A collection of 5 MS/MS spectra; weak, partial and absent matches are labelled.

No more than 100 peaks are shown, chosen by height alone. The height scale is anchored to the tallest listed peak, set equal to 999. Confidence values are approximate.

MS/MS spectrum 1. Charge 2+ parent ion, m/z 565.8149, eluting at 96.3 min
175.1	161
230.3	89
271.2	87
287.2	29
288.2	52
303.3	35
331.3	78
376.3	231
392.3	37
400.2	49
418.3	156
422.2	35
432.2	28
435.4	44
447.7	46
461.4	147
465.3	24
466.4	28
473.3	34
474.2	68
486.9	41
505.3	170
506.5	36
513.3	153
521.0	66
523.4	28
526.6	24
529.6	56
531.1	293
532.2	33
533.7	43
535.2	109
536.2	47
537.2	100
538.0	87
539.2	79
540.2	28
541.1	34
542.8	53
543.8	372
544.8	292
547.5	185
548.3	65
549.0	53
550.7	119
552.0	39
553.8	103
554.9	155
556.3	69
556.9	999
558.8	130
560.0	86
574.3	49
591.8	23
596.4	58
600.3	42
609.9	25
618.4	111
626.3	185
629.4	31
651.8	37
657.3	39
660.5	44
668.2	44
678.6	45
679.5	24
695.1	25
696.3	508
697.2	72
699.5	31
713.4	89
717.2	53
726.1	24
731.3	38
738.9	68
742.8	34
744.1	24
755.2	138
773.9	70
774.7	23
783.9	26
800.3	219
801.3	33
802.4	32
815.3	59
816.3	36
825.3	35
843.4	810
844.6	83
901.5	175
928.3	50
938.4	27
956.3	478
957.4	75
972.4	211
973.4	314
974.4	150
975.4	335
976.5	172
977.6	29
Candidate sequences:
1. [TMT6plex]-TSFMFLR (0.45)
Neutral mass: 1129.615 Da
Fragment annotation:
y1 175.1
y2 288.2
b1 331.3
b2-H2O 400.2
b2 418.3
a3 537.2
p-H2O²⁺ 556.9
b4 696.3
b4 13C 697.2
y5 713.4
y6 800.3
y6 13C 801.3
b5-H2O 825.3
b5 843.4
b5 13C 844.6
b6-H2O 938.4
b6 956.3
b6 13C 957.4

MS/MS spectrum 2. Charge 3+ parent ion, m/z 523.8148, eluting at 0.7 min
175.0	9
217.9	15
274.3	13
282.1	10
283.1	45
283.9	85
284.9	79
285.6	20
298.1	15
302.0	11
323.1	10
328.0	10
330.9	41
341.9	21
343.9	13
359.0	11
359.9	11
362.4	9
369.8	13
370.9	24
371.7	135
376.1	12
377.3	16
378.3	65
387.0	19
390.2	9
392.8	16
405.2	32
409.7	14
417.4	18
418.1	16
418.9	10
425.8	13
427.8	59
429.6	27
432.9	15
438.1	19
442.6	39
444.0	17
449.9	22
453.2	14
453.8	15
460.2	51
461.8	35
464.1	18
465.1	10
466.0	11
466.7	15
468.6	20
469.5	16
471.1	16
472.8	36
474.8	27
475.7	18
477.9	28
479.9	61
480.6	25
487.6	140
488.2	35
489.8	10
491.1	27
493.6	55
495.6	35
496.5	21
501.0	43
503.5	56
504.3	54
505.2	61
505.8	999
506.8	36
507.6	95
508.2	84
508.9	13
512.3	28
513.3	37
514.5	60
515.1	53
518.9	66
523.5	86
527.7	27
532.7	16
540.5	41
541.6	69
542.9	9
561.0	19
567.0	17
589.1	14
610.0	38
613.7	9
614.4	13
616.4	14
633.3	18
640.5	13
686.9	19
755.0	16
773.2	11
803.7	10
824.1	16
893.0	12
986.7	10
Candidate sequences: no peptide assigned
Neutral mass: 1568.423 Da

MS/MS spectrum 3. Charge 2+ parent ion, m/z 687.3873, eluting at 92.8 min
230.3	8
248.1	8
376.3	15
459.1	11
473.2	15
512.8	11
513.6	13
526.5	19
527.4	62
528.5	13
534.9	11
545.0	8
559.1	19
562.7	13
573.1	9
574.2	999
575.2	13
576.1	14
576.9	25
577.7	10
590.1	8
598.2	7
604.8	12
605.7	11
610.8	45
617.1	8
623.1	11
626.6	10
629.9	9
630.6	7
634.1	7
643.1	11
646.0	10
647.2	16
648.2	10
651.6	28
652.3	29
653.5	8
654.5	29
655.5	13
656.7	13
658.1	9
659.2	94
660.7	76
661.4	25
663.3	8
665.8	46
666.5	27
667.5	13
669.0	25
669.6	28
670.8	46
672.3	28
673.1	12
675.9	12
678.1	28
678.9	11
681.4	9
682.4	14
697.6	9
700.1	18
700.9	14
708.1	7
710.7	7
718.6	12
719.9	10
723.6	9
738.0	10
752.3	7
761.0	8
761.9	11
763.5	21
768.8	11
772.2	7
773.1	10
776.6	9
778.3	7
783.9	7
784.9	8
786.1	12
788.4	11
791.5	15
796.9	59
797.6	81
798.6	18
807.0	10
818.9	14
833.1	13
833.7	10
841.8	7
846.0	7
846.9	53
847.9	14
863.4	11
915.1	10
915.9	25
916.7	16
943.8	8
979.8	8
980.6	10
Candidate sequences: unassigned
Neutral mass: 1372.760 Da

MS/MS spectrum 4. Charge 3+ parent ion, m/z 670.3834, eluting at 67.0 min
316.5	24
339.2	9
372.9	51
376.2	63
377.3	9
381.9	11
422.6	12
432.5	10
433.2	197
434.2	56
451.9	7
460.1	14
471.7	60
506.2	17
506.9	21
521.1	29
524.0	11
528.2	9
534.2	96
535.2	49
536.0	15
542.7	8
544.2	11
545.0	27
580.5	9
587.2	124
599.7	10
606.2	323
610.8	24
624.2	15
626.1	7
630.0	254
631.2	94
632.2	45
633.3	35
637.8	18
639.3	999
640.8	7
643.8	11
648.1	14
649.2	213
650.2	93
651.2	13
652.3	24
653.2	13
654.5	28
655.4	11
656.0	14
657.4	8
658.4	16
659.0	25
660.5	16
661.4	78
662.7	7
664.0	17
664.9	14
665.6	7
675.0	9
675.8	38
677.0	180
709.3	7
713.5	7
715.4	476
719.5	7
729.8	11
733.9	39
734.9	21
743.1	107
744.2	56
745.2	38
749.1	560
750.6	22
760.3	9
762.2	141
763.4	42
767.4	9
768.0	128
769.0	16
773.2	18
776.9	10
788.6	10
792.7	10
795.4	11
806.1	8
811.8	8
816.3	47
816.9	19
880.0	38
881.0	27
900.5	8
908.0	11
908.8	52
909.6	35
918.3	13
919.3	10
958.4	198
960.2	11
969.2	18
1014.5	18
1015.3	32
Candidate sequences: not identified
Neutral mass: 2008.128 Da

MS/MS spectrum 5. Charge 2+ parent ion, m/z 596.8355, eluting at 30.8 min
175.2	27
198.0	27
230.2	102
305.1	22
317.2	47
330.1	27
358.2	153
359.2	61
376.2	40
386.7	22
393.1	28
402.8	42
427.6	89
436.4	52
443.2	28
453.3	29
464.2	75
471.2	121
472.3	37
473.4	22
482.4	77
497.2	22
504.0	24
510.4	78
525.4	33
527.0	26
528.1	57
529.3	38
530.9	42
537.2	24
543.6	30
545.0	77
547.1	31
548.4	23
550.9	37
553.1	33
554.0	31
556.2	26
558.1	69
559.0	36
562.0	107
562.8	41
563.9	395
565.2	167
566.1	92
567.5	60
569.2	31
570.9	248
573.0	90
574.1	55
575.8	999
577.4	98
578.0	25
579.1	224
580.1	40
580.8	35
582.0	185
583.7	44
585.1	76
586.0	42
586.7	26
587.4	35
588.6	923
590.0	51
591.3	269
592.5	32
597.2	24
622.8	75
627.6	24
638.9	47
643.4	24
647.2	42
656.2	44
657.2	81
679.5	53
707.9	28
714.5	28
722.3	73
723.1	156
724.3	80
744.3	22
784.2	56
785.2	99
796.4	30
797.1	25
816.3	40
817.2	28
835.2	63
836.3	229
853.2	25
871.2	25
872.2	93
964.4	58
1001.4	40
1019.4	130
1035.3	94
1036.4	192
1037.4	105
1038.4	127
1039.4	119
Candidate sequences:
1. [TMT6plex]-QLGQQSFR (0.80)
Neutral mass: 1191.656 Da
Fragment annotation:
y1 175.2
y2-NH3 305.1
b1 358.2
b2-H2O 453.3
b2 471.2
b2 13C 472.3
b3-H2O 510.4
y4 537.2
y6 722.3

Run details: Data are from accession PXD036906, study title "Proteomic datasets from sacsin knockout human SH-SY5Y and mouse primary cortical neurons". The sample was taken from Mus musculus. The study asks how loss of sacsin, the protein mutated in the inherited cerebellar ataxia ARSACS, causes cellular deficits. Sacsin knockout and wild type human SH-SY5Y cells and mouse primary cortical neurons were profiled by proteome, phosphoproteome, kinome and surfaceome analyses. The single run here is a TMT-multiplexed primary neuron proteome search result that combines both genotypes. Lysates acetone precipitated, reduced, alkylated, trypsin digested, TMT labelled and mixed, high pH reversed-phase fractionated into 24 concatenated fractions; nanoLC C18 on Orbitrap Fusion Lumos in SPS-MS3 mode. Protease for the digest: trypsin. Note that fragmentation was by CID. Low-resolution MS/MS; allow 0.5 m/z on fragment masses.